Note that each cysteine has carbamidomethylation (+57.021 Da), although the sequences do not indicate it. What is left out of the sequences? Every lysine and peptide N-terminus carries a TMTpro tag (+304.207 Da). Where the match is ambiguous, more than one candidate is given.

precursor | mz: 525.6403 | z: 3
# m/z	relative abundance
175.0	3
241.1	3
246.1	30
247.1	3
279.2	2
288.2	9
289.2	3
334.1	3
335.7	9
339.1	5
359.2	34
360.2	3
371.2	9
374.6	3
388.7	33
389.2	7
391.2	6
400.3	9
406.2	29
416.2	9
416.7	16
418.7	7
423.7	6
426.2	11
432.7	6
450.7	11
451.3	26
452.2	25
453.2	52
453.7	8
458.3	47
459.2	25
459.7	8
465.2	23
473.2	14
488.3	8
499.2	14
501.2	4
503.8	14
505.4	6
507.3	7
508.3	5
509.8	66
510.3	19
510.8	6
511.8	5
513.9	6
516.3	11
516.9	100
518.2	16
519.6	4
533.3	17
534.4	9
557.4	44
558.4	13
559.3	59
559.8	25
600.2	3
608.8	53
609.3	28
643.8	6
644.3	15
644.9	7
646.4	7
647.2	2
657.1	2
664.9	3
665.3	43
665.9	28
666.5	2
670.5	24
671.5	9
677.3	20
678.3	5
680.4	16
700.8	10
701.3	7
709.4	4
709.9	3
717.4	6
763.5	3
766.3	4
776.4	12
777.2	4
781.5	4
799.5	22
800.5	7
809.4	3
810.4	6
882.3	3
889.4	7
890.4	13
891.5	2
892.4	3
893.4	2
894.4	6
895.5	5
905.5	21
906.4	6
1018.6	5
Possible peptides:
* EENVELVVLAR - 99%
Formula: C63[13C]7H120N16[15N]2O22; Mass error: -0.6 ppm; Explained intensity: 48%
Annotation: y1 175.0; y2 246.1; y3 359.2; y4 458.3; y5 557.4; y5^2+ 279.2; y6 670.5; y6^2+ 335.7; y7 799.5; y7^2+ 400.3; b3 677.3; b4 776.4; b4^2+ 388.7; b5 905.5; b5^2+ 453.2; b6 1018.6; b6^2+ 509.8; b7^2+ 559.3; b8^2+ 608.8; b9^2+ 665.3; b10^2+ 700.8; a1 406.2; y3 iso1 360.2; y5 iso1 558.4; y6 iso1 671.5; b3 iso1 678.3; b4 iso1 777.2; y7 iso1 800.5; b5 iso1 906.4

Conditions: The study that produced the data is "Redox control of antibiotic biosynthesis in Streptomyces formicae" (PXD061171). The biological material was derived from Streptomyces formicae. Recorded for this sample: material: whole-cell biomass; medium: SFM agar; time: 5 days growth. The peptides come from proteins digested with trypsin. Recorded with CID fragmentation (instrument: Orbitrap Eclipse). Fragments were measured at unit resolution, so match them within 0.5 m/z.